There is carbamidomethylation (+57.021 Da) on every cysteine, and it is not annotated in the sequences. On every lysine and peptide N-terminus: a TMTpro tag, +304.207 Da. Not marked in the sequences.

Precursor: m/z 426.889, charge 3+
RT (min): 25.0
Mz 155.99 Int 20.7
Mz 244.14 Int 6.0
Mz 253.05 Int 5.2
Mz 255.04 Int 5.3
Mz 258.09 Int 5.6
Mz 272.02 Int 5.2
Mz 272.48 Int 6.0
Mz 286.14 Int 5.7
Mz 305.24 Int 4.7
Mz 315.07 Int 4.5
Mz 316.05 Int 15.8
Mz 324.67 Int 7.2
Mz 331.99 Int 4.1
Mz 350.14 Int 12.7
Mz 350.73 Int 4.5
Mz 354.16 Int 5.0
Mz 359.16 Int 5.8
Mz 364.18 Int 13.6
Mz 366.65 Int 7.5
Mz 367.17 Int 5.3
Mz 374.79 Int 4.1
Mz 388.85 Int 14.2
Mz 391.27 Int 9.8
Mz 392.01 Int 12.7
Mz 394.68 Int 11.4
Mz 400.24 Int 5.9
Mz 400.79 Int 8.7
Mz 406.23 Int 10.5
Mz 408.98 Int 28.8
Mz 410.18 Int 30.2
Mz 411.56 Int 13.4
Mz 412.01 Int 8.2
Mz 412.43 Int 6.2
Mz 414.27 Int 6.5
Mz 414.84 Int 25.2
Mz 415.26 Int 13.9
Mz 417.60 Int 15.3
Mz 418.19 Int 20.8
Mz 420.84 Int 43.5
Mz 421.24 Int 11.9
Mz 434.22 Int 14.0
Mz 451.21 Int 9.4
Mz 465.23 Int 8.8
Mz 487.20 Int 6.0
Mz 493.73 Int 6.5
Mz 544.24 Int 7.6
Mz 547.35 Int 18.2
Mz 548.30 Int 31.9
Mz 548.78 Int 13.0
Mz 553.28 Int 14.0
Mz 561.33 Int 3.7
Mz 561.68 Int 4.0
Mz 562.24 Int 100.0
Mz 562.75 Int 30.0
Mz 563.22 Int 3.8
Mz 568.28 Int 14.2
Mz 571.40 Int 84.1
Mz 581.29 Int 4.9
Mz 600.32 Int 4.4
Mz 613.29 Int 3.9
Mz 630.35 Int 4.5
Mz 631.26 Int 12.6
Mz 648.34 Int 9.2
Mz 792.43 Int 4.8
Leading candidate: EITSGHGHH
Estimated probability: 99%
Alternative assignments: none
Modifications: only the fixed ones
Molecular formula: C48[13C]7H84N16[15N]2O17
Calculated mass: 1277.6437 Da
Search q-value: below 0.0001
Precursor neutral mass: 1277.645 Da
Stretches of unproven order: none
Fragment annotation: b8^2+ 562.24, precursor-18^3+ 420.84, y1 155.99, b2 547.35, y6^2+ 316.05, b1 434.22, b8-18^2+ 553.28, y3 350.14, y6 631.26, a1 406.23, b3 648.34, b6^2+ 465.23, y5 544.24, y7^2+ 366.65, b7^2+ 493.73, y4 487.20, y4^2+ 244.14, b5 792.43, b3-18 630.35, y6-18 613.29

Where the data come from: The biological material was derived from Streptomyces formicae. Conditions of this sample: material: whole-cell biomass; medium: SFM agar; time: 5 days growth. Proteins were proteolysed with trypsin. Fragment spectra were generated by CID and measured on Orbitrap Eclipse. Fragment tolerance: 0.5 m/z.